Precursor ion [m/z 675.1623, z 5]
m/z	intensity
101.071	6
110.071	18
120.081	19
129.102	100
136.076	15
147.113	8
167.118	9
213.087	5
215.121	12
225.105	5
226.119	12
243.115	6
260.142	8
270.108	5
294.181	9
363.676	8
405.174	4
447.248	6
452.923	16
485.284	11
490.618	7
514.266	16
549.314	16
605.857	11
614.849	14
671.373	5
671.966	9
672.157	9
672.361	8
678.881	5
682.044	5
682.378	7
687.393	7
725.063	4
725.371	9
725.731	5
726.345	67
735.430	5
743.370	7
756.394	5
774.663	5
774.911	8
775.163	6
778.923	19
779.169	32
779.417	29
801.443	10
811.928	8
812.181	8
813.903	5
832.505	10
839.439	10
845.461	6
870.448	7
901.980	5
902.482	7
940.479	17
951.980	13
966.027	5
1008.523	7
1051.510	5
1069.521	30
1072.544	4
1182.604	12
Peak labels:
y1+ +K	147.113
y2+ +F	294.181
y4+ +GY	514.266
y6+ +PN[Deamidated]	726.345
y6++	363.676
y8+ +TI	940.479
y9+ +E	1069.521
y10+ +I	1182.604
y13++ +SNK	756.394
y14++ +D	813.903
y15++ +L	870.448
y16++ +Y	951.980
y17++ +L	1008.523
y18++ +Q	1072.544
b2+ +KM	260.142
b11++	614.849
b12++ +Q	678.881
b12+++	452.923
b13++ +L	735.430
b13+++	490.618
y1-H2O+	129.102
y9-H2O+	1051.510
b2-NH3+	243.115
int. PN[Deamidated]	213.087
int. PN[Deamidated]G	270.108
imm(Q)	101.071
imm(H)	110.071
imm(F)	120.081
imm(Y)	136.076
Assignment: KMPPRVPTAIHQLYLDSNKIETIPN[Deamidated]GYFK
Assignment confidence: almost certain
Not ruled out: none close
PTMs: deamidation on N25; Formula: C155H243N39O43S; Monoisotopic mass: 3370.7748 Da; Precursor mass error: +0.1 ppm; Explained intensity: 57%; Protein match: Prolargin (PRELP, P51888); Protein positions: 235-263; Species: Homo sapiens

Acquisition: The sample under study is from Homo sapiens. Conditions of this sample: run type: fraction series; material: ureter tissue; clinical group: healthy; extract: whole tissue protein extract, OFFGel isoelectric focusing prefractionation, tryptic digest; method: Q Exactive, 120 min reversed-phase gradient, DDA; fraction: OFFGel fraction 11. Digest: trypsin. Note that fragmentation was by HCD.